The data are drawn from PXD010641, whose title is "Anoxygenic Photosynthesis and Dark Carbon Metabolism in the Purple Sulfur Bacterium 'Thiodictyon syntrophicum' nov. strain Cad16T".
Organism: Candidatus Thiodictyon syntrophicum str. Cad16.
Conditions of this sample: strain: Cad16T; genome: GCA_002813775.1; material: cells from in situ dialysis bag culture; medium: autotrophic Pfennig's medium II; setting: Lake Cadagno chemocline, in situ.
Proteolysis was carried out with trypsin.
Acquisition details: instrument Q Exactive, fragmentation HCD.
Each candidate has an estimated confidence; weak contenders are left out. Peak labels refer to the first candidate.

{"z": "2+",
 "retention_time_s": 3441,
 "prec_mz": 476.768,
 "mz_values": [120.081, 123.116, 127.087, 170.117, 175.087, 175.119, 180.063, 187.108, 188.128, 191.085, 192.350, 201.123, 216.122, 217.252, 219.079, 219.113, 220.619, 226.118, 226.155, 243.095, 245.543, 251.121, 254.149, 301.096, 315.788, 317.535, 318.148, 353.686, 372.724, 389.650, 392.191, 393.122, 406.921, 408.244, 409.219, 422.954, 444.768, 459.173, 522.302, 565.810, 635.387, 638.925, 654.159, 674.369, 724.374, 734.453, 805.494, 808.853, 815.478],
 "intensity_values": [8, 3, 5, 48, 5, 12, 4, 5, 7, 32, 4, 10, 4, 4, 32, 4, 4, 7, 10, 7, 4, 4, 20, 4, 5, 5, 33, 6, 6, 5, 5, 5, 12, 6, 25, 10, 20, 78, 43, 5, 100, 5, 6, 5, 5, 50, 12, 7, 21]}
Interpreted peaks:
* 175.119 = y1
* 409.219 = y3
* 522.302 = y4
* 635.387 = y5
* 734.453 = y6
* 805.494 = y7
* 219.079 = b2
* 318.148 = b3
* 392.191 = y3-NH3
* 254.149 = b3-CH4SO
* 191.085 = a2
* 444.768 = precursor-CH4SO++
* 201.123 = internal-LS
* 120.081 = Imm-F
Best hit: M[Oxidation]AVLLSFR (secure)
Modifications: oxidation on M1 | Calculated mass: 951.5212 Da | Cleavages seen: 6 of 7 | Precursor neutral mass: 951.521 Da | Residues the ladder does not order: S6-F7